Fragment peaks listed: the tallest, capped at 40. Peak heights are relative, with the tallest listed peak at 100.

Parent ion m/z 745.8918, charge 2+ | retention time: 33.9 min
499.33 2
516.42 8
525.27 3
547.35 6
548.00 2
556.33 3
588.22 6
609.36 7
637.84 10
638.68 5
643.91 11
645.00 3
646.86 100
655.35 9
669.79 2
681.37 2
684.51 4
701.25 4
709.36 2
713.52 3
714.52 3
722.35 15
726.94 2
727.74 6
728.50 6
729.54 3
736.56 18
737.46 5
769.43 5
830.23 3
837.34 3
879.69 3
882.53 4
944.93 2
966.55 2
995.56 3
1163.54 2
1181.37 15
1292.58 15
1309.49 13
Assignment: VVPAELLDENTKY
Reliability: confident, 99%
Chemical formula: C67H107N15O23; Error: +1.8 ppm; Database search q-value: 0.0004; Protein: S-adenosylmethionine synthase (metK, A0A136WBY3); Residues: 220-232; Residues whose order the peaks leave open: P3-E5, N10-T11
Peak assignments:
mz,ion
525.27,y4
769.43,y6
882.53,y7
995.56,y8
1292.58,y11
646.86,y11^2+
609.36,b6
722.35,b7
837.34,b8
966.55,b9
1181.37,b11
1309.49,b12
655.35,b12^2+
637.84,y11-H2O^2+
1163.54,b11-H2O

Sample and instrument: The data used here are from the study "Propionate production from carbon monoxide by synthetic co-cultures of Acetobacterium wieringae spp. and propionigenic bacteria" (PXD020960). Organisms in this study: Acetobacterium wieringae and Anaerotignum neopropionicum DSM 3847. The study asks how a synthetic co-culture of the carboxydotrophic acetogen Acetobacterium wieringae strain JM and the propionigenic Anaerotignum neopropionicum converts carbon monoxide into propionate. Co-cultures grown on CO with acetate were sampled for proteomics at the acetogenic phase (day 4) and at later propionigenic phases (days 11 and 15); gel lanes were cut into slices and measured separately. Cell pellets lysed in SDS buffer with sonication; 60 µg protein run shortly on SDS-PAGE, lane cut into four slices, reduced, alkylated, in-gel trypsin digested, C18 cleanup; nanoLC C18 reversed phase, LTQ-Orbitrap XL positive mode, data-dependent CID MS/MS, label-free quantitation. The sample: strain: Acetobacterium wieringae strain JM + Anaerotignum neopropionicum DSM 3847; material: cell pellet; treatment: carbon monoxide with 20 mM acetate; medium: basal medium with 1 mM formate, 0.1 g/L yeast extract, 20 mM acetate, CO/N2/CO2 (50:30:20) headspace; time: day 15; extract: SDS lysate, in-gel trypsin digest; fraction: gel slice 1. Digestion of the proteins employed trypsin. Fragmentation type: CID. Fragment masses are of low resolution, good to about 0.5 m/z.